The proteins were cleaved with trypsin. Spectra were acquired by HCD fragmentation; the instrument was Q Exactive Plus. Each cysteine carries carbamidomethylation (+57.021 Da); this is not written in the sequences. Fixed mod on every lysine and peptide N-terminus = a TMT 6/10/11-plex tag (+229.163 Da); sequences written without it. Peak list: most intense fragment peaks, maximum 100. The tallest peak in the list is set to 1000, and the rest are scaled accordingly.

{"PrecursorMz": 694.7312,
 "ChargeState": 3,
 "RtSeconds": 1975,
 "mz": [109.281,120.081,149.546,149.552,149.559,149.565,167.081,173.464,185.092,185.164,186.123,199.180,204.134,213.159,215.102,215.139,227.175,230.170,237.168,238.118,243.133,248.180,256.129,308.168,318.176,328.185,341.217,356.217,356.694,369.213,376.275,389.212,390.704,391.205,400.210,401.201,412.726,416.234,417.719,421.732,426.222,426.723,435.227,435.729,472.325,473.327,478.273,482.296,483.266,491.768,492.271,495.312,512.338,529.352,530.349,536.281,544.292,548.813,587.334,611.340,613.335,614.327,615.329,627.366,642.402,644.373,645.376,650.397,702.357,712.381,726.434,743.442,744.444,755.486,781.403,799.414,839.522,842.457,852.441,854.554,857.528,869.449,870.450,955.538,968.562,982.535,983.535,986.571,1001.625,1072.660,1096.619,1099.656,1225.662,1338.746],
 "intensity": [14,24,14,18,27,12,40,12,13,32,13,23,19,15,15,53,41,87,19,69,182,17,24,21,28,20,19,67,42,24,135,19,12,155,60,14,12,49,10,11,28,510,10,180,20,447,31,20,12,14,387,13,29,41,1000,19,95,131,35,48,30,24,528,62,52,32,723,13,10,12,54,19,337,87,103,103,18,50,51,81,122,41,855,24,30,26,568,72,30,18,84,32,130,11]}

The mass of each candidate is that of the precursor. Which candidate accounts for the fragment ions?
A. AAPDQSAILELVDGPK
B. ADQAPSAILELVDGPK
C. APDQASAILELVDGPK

The answer is B, ADQAPSAILELVDGPK. The b and y ions that match come to 17 for A, 19 for B and 17 for C.

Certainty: 99%
Annotation: PS-H2O internal = 167.081, PS internal = 185.092, LV-CO internal = 185.164, IL-CO internal = 199.180, LV internal = 213.159, VD internal = 215.102, LE-CO internal = 215.139, IL internal = 227.175, intact tag = 230.170, y2(2+) = 237.168, APS-H2O internal = 238.118, LE internal = 243.133, APS internal = 256.129, LVD internal = 328.185, ILE internal = 356.217, PSAI internal = 369.213, y1 = 376.275, b2 = 416.234, y2 = 473.327, PSAIL internal = 482.296, y3-H2O = 512.338, y3 = 530.349, b3 = 544.292, a4 = 587.334, PSAILE internal = 611.340, b4 = 615.329, y4-H2O = 627.366, y4 = 645.376, b5 = 712.381, y5-H2O = 726.434, y5 = 744.444, b6-H2O = 781.403, b6 = 799.414, y6-H2O = 839.522, a7 = 842.457, b7-H2O = 852.441, y6 = 857.528, b7 = 870.450, a8 = 955.538, y7-H2O = 968.562, b8 = 983.535, y7 = 986.571, b9 = 1096.619, y8 = 1099.656, b10 = 1225.662, b11 = 1338.746